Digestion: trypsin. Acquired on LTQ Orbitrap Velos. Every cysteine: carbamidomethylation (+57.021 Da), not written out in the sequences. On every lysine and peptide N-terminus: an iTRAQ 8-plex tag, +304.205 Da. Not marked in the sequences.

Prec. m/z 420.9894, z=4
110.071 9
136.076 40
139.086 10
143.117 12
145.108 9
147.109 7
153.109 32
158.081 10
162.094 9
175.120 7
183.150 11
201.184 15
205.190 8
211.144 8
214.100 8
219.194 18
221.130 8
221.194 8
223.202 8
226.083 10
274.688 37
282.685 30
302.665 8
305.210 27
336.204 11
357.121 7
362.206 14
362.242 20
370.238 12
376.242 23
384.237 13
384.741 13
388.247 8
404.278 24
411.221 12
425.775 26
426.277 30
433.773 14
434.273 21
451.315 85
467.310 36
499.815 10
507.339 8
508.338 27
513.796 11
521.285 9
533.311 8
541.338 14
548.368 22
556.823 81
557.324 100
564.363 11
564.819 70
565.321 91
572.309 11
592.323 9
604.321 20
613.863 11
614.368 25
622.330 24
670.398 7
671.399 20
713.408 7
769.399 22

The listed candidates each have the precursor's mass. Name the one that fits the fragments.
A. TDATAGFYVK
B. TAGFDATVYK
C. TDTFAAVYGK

It's C: TDTFAAVYGK. The b and y ions that match come to 3 for A, 1 for B and 7 for C.

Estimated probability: 99%
Explained peaks: 451.315 is y1; 508.338 is y2; 671.399 is y3; 336.204 is y3²⁺; 521.285 is b2; 622.330 is b3; 769.399 is b4; 604.321 is b3-H2O; 136.076 is immonium Y; 305.210 is tag ion